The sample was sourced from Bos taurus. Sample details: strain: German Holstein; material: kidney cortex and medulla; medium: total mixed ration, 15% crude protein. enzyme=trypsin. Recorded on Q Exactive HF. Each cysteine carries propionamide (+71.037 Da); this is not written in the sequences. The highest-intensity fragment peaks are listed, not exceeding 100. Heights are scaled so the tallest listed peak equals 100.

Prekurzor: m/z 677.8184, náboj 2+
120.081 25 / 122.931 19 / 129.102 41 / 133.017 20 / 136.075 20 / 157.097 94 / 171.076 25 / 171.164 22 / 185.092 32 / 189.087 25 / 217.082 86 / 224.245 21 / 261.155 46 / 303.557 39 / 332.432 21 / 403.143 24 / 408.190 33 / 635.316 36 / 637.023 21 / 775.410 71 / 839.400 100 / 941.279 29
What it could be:
1) TDEGLGFNIM[Oxidation]GGK [near certain, 99%]
Mods: oxidation on M10
Elemental formula: C57H91N15O21S
Theoretical neutral mass: 1353.6235 Da
Precursor mass error: -0.9 ppm
Share of listed intensity explained: 57%
Backbone bonds with an ion: 6 of 12
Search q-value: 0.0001
Species: Bos taurus
Order not fixed by the main ion series: T1-D2, E3-G4, G6-F7, N8-I9, G11-K13
Annotation: 839.400 = y8; 217.082 = b2; 775.410 = y8-CH4SO; 261.155 = y3; 129.102 = y1-H2O; 635.316 = y6; 408.190 = y4; 120.081 = imm(F); 189.087 = a2; 403.143 = b4